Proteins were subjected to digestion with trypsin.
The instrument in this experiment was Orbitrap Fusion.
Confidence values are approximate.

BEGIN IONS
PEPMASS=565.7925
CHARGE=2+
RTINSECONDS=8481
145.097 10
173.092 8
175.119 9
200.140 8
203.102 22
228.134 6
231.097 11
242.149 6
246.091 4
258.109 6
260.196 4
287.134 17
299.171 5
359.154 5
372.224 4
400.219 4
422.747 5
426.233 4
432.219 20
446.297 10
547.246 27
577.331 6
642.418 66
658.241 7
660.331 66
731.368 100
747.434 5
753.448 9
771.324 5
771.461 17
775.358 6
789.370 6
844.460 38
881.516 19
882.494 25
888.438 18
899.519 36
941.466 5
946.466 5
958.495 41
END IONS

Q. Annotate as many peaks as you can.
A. a2 at 145.097; b2 at 173.092; y1 at 175.119; int NL-CO at 200.140; int NL at 228.134; int DAA at 258.109; b3 at 287.134; int ANL at 299.171; a4 at 372.224; b4 at 400.219; y4 at 432.219; y5 at 547.246; y6 at 660.331; y7 at 731.368; y9-NH3 at 941.466; y9 at 958.495

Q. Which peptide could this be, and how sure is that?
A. {"TANLALDAADR": "secure"}